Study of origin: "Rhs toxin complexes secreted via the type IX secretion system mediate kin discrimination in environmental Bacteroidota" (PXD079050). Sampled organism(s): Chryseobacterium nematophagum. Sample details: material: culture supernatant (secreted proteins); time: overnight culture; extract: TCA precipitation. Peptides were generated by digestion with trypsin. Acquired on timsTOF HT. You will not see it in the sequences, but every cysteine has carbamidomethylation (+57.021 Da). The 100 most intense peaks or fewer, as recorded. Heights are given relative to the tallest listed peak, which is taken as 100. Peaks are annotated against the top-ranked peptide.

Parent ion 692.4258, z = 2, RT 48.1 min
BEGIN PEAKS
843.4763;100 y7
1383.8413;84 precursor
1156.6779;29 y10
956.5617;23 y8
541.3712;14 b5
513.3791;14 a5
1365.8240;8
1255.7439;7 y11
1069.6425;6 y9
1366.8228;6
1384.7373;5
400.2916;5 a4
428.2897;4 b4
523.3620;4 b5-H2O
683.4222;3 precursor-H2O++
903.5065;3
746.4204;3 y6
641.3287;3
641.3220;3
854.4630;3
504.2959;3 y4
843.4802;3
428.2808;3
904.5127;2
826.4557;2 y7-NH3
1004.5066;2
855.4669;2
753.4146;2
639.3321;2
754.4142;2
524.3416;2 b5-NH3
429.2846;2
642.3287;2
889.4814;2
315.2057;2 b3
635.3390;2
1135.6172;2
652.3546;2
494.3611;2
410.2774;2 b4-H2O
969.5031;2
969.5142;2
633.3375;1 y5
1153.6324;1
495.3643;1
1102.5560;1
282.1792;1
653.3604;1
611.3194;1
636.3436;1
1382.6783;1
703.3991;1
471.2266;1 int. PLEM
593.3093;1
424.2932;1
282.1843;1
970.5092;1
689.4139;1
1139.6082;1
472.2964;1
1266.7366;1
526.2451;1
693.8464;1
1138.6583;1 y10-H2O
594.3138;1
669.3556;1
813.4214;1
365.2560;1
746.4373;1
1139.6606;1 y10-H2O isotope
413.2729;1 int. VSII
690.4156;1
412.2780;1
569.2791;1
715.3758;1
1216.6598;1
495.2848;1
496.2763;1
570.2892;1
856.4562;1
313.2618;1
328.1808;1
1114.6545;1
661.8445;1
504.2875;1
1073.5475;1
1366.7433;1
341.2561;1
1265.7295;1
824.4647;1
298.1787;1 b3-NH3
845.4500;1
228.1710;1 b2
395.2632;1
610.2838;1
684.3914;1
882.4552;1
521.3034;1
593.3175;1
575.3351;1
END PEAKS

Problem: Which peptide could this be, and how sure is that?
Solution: KVSIIPLEMVVR
Conf.: confident